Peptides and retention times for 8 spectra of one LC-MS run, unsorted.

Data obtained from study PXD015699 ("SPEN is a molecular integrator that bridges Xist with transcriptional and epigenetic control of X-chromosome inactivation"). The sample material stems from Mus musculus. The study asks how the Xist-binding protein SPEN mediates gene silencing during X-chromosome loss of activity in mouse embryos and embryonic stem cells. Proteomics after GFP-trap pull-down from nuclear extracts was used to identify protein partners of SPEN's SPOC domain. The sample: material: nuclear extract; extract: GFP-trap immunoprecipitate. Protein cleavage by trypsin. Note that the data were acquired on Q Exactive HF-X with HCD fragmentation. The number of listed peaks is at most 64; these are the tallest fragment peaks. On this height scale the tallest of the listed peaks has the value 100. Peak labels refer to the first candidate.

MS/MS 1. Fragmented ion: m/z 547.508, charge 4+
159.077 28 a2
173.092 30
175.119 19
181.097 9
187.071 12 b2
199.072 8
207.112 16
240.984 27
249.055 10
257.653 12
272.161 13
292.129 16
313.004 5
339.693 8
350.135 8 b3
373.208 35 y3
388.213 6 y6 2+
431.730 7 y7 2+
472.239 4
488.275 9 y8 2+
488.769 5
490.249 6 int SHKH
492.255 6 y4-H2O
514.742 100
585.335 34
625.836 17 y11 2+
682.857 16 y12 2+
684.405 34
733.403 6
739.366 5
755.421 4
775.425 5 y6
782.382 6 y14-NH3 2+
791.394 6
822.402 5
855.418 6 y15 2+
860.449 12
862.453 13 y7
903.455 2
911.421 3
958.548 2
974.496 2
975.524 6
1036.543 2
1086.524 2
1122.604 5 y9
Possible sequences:
1. DAYQESENGAFLSHKHPEK: 99%
Elution time: 28.1 minutes

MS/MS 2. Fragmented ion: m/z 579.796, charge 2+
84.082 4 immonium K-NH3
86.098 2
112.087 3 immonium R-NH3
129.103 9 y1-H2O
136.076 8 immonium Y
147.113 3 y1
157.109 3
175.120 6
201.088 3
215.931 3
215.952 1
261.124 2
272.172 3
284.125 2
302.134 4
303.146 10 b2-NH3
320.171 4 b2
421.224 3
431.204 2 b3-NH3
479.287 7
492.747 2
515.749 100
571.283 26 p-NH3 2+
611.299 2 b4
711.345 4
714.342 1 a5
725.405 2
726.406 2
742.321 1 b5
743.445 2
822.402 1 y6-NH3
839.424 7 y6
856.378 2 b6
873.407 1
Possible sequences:
1. YRQYMNRK: 99%
Elution time: 17.6 minutes

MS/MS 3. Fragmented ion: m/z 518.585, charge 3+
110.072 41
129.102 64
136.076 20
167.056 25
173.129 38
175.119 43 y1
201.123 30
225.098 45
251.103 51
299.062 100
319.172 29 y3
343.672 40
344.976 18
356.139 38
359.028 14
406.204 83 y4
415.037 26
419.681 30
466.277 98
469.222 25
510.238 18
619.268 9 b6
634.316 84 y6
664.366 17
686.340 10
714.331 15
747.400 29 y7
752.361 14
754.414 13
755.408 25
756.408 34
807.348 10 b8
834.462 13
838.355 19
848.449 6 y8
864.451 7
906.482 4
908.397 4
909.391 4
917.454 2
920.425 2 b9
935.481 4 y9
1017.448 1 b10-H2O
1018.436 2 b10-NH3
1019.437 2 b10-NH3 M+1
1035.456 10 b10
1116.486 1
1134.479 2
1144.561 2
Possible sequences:
1. SKDSSNSTLDLSGSR: 99%
Elution time: 26.8 minutes

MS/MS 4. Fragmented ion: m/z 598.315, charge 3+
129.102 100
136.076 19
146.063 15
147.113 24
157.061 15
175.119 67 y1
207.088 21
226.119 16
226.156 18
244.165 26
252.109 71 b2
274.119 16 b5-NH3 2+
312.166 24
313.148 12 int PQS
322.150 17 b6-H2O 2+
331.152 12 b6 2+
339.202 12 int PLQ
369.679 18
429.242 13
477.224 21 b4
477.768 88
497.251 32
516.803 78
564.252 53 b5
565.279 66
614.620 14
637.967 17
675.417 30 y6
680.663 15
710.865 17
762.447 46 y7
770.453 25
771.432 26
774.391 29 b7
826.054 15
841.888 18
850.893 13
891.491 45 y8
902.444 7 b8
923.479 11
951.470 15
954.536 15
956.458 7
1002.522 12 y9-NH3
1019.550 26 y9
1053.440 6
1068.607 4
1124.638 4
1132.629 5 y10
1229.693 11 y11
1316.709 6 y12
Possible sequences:
1. HNPQSPLQESSATLKR: 99%
Elution time: 27.7 minutes

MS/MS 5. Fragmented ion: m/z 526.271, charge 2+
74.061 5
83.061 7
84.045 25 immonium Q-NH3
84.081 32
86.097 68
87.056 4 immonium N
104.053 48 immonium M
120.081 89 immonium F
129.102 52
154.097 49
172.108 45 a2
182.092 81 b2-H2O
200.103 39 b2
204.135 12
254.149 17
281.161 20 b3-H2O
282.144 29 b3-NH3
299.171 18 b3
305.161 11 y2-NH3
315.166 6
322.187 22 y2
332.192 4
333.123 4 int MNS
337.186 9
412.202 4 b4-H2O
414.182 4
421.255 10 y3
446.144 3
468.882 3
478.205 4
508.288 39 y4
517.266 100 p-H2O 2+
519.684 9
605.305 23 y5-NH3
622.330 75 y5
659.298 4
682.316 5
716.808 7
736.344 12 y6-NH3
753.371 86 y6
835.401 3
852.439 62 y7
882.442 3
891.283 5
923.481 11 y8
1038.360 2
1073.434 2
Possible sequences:
1. QAVMNSVFR: 99%
Elution time: 43.3 minutes

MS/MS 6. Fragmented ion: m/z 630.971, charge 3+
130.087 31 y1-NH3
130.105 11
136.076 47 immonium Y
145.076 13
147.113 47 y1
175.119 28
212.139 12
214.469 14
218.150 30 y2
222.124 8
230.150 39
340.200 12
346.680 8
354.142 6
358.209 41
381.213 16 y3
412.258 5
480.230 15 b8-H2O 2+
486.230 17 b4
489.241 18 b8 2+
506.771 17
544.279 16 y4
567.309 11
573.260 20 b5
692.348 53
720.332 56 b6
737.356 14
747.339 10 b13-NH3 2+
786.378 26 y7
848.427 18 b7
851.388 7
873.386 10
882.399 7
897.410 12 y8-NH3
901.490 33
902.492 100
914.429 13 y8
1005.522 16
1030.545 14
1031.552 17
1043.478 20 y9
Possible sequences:
1. REAESFKEQGNAYYAK: 99%
Elution time: 26.4 minutes

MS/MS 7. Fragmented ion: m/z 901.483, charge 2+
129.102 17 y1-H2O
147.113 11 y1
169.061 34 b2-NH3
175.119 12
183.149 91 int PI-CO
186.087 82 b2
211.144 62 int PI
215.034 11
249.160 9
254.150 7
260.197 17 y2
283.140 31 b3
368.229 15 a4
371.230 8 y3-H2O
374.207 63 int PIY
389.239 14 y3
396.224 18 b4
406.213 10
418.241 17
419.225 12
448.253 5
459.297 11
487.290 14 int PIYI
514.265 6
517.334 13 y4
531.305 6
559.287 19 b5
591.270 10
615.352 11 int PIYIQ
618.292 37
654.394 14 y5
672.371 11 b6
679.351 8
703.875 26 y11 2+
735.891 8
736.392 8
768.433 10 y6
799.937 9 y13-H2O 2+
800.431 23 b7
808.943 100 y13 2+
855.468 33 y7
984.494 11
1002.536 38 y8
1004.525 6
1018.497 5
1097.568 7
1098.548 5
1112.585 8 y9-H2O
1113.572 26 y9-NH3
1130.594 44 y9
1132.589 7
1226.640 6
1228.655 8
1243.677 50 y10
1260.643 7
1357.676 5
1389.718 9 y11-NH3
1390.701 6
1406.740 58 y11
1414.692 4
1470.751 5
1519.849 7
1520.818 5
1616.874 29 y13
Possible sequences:
1. GQPIYIQFSNHKELK: 99%
Elution time: 40.5 minutes

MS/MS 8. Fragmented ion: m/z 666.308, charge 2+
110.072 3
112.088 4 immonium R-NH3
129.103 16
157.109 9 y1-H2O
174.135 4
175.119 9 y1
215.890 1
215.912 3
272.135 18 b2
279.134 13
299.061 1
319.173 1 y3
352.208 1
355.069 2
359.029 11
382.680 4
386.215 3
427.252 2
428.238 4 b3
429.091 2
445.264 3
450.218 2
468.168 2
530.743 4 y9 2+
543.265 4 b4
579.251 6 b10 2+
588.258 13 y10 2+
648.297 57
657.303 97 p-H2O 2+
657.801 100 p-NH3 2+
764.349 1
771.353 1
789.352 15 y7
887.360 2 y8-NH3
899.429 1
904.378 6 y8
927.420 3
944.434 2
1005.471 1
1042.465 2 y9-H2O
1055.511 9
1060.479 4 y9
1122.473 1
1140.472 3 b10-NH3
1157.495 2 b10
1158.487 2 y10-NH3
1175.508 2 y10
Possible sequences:
1. RDRDGYSYGSR: 99%
Elution time: 18.2 minutes